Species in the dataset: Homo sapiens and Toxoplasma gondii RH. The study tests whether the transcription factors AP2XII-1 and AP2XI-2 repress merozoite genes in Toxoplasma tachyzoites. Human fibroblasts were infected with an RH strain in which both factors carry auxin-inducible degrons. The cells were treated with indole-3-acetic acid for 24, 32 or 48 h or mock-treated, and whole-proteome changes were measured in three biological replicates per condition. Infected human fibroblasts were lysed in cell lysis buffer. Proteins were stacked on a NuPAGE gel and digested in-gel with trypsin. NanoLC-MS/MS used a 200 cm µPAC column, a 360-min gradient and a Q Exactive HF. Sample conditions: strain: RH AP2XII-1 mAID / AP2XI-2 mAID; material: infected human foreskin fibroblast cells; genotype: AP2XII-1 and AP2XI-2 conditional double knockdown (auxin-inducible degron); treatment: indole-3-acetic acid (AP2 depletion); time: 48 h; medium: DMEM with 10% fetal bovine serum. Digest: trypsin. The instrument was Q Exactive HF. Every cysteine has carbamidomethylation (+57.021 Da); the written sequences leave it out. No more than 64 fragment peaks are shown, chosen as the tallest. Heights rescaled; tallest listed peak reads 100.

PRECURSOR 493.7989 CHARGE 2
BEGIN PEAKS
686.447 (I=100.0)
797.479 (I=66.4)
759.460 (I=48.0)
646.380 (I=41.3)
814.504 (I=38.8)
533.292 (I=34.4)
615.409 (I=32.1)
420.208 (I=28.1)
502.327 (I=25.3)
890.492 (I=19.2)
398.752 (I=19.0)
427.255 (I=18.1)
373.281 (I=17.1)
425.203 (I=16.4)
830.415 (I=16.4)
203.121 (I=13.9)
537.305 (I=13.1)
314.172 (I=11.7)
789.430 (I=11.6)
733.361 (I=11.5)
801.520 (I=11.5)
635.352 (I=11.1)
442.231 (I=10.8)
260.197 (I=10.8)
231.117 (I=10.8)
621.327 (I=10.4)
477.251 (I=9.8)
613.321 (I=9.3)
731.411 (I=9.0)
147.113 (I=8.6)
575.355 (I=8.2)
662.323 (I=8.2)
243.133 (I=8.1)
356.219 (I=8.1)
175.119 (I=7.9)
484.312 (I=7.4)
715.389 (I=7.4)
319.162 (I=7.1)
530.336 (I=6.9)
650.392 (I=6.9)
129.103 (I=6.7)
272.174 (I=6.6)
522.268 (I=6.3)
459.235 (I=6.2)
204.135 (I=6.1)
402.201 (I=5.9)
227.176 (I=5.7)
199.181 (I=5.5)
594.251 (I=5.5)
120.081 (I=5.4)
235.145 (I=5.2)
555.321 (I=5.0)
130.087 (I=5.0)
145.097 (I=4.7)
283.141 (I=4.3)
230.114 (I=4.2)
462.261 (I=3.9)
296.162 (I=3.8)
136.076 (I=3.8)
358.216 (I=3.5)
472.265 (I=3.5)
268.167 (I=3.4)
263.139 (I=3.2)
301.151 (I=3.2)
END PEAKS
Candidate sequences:
1) ATQALELLK	very strong
PTMs: none; Monoisotopic mass: 985.5808 Da; Mass error: +2.5 ppm; Backbone bonds with an ion: 7 of 8; Stretches of unproven order: A1-T2
Assigned peaks: 147.113: y_1+, 260.197: y_2+, 373.281: y_3+, 502.327: y_4+, 615.409: y_5+, 686.447: y_6+, 814.504: y_7+, 301.151: b_3+, 129.103: y_1-H2O+, 130.087: y_1-NH3+, 484.312: y_4-H2O+, 797.479: y_7-NH3+, 398.752: y_7-H2O++, 283.141: b_3-H2O+, 145.097: a_2+, 296.162: int(ALE-H2O), 314.172: int(ALE), 356.219: int(LEL), 427.255: int(ALEL), 442.231: int(QALE)